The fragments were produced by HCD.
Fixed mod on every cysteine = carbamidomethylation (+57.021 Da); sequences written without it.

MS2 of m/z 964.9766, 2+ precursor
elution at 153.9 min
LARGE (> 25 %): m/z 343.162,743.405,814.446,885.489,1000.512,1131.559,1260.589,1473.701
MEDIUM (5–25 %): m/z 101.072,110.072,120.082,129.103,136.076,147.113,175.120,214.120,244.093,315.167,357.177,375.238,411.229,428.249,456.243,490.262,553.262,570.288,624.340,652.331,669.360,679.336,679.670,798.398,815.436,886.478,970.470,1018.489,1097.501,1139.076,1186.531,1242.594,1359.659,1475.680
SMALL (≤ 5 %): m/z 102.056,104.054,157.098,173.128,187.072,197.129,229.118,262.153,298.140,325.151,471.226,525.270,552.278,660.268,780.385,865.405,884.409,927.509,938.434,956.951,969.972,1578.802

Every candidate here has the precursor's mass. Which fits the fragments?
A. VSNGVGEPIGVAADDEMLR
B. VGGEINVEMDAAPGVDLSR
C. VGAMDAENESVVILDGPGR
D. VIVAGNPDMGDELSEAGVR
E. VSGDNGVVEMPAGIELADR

Select B (VGGEINVEMDAAPGVDLSR).

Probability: 0.99
Marked peaks:
102.056 → imm(E)
104.054 → imm(M)
129.103 → a2
157.098 → b2
175.120 → y1
187.072 → GE internal
214.120 → b3
229.118 → VE internal
244.093 → GGE internal
262.153 → y2
315.167 → a4
325.151 → b4-18
343.162 → b4
357.177 → EIN internal
375.238 → y3
428.249 → a5
456.243 → b5
490.262 → y4
552.278 → b6-18
553.262 → b6-17
570.288 → b6
652.331 → b7-17
669.360 → b7
743.405 → y7
780.385 → b8-18
798.398 → b8
814.446 → y8
885.489 → y9
1000.512 → y10
1097.501 → b11-18
1131.559 → y11
1186.531 → b12
1242.594 → y12-18
1260.589 → y12
1359.659 → y13
1473.701 → y14